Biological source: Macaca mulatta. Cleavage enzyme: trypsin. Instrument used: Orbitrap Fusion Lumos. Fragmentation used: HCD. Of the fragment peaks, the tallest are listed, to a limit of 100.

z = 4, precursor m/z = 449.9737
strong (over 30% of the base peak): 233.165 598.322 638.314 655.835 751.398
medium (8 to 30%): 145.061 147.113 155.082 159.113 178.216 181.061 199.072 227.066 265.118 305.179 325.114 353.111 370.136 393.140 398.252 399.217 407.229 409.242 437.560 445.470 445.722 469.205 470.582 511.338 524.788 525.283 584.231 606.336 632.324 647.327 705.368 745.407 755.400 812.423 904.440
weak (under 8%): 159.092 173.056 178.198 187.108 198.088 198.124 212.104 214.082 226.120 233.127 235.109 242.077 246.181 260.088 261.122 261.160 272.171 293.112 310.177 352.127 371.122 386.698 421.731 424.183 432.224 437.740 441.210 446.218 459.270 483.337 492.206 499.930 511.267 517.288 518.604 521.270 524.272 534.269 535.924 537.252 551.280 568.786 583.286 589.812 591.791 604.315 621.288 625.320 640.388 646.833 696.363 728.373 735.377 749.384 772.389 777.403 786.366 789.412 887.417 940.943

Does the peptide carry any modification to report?
No.

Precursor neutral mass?
With 1.00728 as the proton mass, (m/z − 1.00728) × 4 = 1795.866 Da.

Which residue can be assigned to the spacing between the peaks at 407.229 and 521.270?
The two peaks differ by 114.041; this matches asparagine (N), residue mass 114.043.

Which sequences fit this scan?
QDGSVDFGRKWNPYK (confident)

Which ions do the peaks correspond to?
[(147.113, "y1+"), (310.177, "y2+"), (407.229, "y3+"), (521.270, "y4+"), (524.788, "y8++"), (598.322, "y9++"), (399.217, "y9+++"), (655.835, "y10++"), (437.560, "y10+++"), (705.368, "y11++"), (470.582, "y11+++"), (777.403, "y13++"), (518.604, "y13+++"), (589.812, "y9-NH3++"), (646.833, "y10-H2O++"), (647.327, "y10-NH3++"), (696.363, "y11-H2O++"), (227.066, "b2-NH3+"), (370.136, "b4-H2O+"), (371.122, "b4-NH3+"), (469.205, "b5-H2O+"), (584.231, "b6-H2O+"), (537.252, "b10-NH3++"), (445.470, "prec-H2O++++"), (242.077, "int(DGS-H2O)"), (260.088, "int(DGS)"), (159.092, "W immonium"), (445.722, "prec-H2O++++ isotope")]

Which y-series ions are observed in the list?
y1, y2, y3, y4, y8, y9, y10, y11 and y13.

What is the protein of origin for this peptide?
Fibrinogen beta chain (FGB, F6UZ87), residues 286 to 300 (other genes whose proteins hold it: 1).

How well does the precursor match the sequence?
The theoretical m/z is 449.9733, which gives an error of +0.8 ppm.

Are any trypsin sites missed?
Count: 2. Location: after R9 and K10.